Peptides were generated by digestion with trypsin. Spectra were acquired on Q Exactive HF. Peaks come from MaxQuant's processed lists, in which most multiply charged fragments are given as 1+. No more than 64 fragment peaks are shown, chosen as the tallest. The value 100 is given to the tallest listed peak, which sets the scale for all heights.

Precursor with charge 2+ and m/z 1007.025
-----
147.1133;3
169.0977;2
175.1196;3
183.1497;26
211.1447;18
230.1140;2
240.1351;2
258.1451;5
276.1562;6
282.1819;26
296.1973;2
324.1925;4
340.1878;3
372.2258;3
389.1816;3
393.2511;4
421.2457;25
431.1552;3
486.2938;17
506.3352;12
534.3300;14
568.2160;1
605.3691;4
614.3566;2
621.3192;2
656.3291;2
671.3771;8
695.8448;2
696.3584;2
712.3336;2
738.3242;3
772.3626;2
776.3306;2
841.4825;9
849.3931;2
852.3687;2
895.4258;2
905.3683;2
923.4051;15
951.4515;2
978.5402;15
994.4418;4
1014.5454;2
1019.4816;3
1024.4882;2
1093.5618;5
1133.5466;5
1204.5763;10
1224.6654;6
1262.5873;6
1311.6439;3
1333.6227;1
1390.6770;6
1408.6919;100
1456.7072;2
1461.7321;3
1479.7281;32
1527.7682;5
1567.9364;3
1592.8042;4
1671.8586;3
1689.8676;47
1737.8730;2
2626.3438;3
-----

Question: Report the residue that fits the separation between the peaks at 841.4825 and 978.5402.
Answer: A difference of 137.0577 is observed; it matches histidine (H), residue mass 137.0589.

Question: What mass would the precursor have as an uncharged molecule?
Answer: Neutral mass: 2012.035 Da; formula: (m/z − 1.00728) × 2.

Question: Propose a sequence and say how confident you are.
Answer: (-17.03)-QLVPLAPSMDHGLGGAPIEK
Confidence: confident, 99%
Other contenders: -

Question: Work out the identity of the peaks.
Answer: 147.11 y_1+, 169.10 int. AP, 183.15 int. PL-CO, 211.14 int. PL, 258.15 y_2-H2O+, 276.16 y_2+, 282.18 int. PLA, 296.20 a_3+, 324.19 b_3+, 340.19 int. PIE, 393.25 a_4+, 421.25 b_4+, 486.29 y_4+, 506.34 a_5+, 534.33 b_5+, 568.22 int. PSMDH, 605.37 b_6+, 614.36 y_6+, 656.33 y_13++, 671.38 y_7+, 695.84 y_14-H2O++, 841.48 y_9+, 978.54 y_10+, 1093.56 y_11+, 1311.64 y_13+, 1390.68 y_14-H2O+, 1408.69 y_14+, 1461.73 y_15-H2O+, 1479.73 y_15+, 1527.77 b_16+, 1592.80 y_16+, 1671.86 y_17-H2O+, 1689.87 y_17+